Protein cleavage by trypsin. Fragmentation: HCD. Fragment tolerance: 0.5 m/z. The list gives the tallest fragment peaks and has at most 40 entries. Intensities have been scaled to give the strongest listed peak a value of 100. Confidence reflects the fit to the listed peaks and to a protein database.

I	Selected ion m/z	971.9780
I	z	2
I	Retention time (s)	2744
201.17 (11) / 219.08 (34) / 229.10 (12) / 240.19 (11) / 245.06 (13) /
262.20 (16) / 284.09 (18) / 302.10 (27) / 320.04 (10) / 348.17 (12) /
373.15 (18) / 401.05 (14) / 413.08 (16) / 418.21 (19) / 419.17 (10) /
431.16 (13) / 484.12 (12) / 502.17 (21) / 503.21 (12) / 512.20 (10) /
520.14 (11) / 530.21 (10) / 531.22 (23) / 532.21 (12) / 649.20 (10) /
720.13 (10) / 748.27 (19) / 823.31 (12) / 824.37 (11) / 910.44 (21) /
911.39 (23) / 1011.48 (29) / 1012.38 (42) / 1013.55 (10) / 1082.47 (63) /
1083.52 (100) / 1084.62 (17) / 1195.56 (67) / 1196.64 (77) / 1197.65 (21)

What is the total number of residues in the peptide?
18 residues long.

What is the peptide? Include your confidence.
FAEGDEVIATSYELGVSR (99%)

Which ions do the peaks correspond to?
201.17: b2-H2O, 219.08: b2, 245.06: y2-NH3, 262.20: y2, 320.04: a3, 348.17: b3, 418.21: y4, 502.17: b5-H2O, 520.14: b5, 531.22: y5, 649.20: b6, 748.27: b7, 823.31: y7, 910.44: y8, 1011.48: y9, 1082.47: y10, 1195.56: y11

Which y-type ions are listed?
y2, y4, y5, y7, y8, y9, y10 and y11.

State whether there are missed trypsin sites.
Zero.